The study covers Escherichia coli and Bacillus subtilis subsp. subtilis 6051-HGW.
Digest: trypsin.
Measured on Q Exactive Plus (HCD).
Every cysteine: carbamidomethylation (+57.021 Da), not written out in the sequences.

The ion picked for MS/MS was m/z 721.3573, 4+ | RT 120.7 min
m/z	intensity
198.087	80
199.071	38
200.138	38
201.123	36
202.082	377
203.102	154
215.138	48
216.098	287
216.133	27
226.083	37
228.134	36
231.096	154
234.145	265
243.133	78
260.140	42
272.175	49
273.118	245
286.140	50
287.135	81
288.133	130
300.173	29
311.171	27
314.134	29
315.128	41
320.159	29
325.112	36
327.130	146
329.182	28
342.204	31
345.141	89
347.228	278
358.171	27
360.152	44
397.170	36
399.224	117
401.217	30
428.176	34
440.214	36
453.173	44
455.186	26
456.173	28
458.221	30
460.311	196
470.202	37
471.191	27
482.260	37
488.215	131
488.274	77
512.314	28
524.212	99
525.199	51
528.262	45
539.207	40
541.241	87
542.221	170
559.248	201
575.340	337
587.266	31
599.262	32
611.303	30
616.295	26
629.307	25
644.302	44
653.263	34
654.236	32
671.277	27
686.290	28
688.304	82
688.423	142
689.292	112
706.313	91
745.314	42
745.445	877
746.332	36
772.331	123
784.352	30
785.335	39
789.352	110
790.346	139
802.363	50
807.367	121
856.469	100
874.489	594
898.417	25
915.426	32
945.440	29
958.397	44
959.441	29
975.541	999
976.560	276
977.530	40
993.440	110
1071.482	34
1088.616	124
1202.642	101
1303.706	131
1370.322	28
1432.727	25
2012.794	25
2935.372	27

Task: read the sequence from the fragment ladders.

Precursor m/z 721.3573, charge 4+, neutral mass 2881.400 Da.

Starting from water plus a proton (19.018), the y series reads from the C-terminus:
y2 234.145: +215.127 = a gap that could be K + S
y3 347.228: +113.083 = L/I
y4 460.311: +113.083 = L/I
y5 575.340: +115.029 = D
y6 688.423: +113.083 = L/I
y7 745.445: +57.022 = G
y8 874.489: +129.044 = E
y9 975.541: +101.052 = T
y10 1088.616: +113.075 = L/I
y11 1202.642: +114.026 = N
y12 1303.706: +101.064 = T
The last y ion falls 1578.70 short of MH+, which corresponds to an unassigned stretch

The b-ion series, read from the N-terminus, with a start of 1.007 (one proton):
b2 202.082: +201.075 = a gap that could be N + S
b3 273.118: +71.036 = A
b4 360.152: +87.034 = S
b5 488.215: +128.063 = Q
b6 559.248: +71.033 = A
b7 706.313: +147.065 = F
b8 807.367: +101.054 = T
b9 993.440: +186.073 = W

Joining the ladders at b 993.440 and y 1303.706: 586.27 = an unassigned stretch

Together the steps give [201.075 Da]ASQAFTW[586.27 Da]TNLTEGLDLL[215.127 Da], with each open stretch written as its mass. Any L could be I.

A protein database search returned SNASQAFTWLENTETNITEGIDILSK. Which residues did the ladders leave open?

SN weighs 201.075, for the gap of 201.075.
LENTE weighs 586.260, for the gap of 586.27.
SK weighs 215.127, for the gap of 215.127.
The peptide's calculated mass is 2881.398 Da.

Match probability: 0.99
Peak annotations:
| m/z | ion |
|---|---|
| 234.145 | y2 |
| 347.228 | y3 |
| 460.311 | y4 |
| 575.340 | y5 |
| 688.423 | y6 |
| 745.445 | y7 |
| 874.489 | y8 |
| 975.541 | y9 |
| 488.274 | y9++ |
| 1088.616 | y10 |
| 1202.642 | y11 |
| 1303.706 | y12 |
| 1432.727 | y13 |
| 202.082 | b2 |
| 273.118 | b3 |
| 360.152 | b4 |
| 488.215 | b5 |
| 559.248 | b6 |
| 706.313 | b7 |
| 807.367 | b8 |
| 993.440 | b9 |
| 216.133 | y2-H2O |
| 856.469 | y8-H2O |
| 470.202 | b5-H2O |
| 471.191 | b5-NH3 |
| 541.241 | b6-H2O |
| 542.221 | b6-NH3 |
| 688.304 | b7-H2O |
| 689.292 | b7-NH3 |
| 789.352 | b8-H2O |
| 790.346 | b8-NH3 |
| 198.087 | internal-SQ-H2O |
| 200.138 | internal-NI-CO |
| 201.123 | internal-LS |
| 203.102 | internal-TE-CO |
| 215.138 | internal-IT |
| 216.098 | internal-SQ |
| 228.134 | internal-NI |
| 231.096 | internal-TE |
| 243.133 | internal-LE |
| 260.140 | internal-TW-CO |
| 272.175 | internal-WL-CO |
| 286.140 | internal-GID |
| 287.135 | internal-ASQ |
| 288.133 | internal-TW |
| 300.173 | internal-WL |
| 311.171 | internal-TNI-H2O |
| 320.159 | internal-AFT |
| 327.130 | internal-ENT-H2O |
| 329.182 | internal-TNI |
| 342.204 | internal-IDI |
| 345.141 | internal-ENT |
| 358.171 | internal-ASQA |
| 399.224 | internal-GIDI |
| 401.217 | internal-TWL |